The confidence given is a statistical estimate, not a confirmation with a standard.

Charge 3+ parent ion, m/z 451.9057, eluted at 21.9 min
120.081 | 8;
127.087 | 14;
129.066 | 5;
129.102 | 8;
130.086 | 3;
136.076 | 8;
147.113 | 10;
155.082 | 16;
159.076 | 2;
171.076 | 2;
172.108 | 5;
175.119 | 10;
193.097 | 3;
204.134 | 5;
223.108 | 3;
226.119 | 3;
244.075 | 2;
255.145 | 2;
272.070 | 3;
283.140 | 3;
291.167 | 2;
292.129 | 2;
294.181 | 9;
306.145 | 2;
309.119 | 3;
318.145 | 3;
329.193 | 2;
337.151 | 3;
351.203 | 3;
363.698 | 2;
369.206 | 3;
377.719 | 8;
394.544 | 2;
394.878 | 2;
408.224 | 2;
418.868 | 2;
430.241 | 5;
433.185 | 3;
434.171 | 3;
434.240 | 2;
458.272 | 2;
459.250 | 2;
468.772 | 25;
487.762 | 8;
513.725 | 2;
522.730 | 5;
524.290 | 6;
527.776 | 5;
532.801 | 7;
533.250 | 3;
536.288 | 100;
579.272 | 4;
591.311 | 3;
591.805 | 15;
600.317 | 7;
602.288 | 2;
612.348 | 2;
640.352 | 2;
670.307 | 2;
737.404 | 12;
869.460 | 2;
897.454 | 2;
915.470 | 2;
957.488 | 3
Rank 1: GPQPGYPARPSAR
How sure: 99%
Modified residues: none
Calculated monoisotopic mass: 1352.6949 Da
Backbone bonds with an ion: 8 of 12
Source protein: EMILIN-2 (EMILIN2, Q9BXX0)
Location: 31-43
Organism: Homo sapiens
Observed mass: 1352.695 Da
Termini: one end was not made by the enzyme
Labelled peaks:
536.288: y10++
155.082: b2
591.805: y11-NH3++
127.087: a2
737.404: y7-NH3
175.119: y1
136.076: Imm-Y
487.762: y9++
377.719: y7++
600.317: y11++
527.776: y10-NH3++
430.241: y4
226.119: internal PQ
369.206: y7-NH3++
283.140: b3
957.488: y9-NH3
318.145: internal PGY
591.311: y11-H2O++
329.193: y6++
459.250: y8++
255.145: a3
159.076: internal SA
640.352: y6-NH3

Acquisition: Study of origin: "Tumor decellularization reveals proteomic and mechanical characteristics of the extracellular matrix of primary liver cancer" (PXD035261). The sample was sourced from Homo sapiens. The peptides result from digestion with trypsin. Fragmentation by HCD; spectra measured on Orbitrap Fusion Lumos.